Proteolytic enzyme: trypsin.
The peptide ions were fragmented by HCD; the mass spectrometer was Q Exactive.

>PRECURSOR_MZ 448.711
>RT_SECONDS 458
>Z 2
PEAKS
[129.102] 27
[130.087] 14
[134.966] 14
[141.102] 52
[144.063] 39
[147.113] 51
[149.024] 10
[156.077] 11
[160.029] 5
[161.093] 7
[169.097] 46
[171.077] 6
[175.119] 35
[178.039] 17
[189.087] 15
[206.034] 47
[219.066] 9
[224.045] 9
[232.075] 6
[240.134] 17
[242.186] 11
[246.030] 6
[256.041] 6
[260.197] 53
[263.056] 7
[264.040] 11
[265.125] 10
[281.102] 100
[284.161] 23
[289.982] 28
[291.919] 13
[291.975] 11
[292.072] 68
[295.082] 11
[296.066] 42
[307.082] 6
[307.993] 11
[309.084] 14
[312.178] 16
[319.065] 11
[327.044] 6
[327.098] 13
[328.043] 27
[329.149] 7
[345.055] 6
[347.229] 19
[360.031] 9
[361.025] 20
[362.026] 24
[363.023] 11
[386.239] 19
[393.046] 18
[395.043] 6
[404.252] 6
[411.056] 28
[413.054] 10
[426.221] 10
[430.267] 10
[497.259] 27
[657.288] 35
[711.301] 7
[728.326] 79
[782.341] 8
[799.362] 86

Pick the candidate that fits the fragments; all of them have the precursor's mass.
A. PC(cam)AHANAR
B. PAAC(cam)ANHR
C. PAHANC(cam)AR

PAAC(cam)ANHR, listed as B. Matching b and y ions: 2 for A, 10 for B and 4 for C.

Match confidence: 99%
Fragment matches: y1 175.119; y2 312.178; y3 426.221; y4 497.259; y5 657.288; y5(2+) 329.149; y6 728.326; y7 799.362; b2 169.097; b3 240.134; y6-NH3 711.301; y7-NH3 782.341; a2 141.102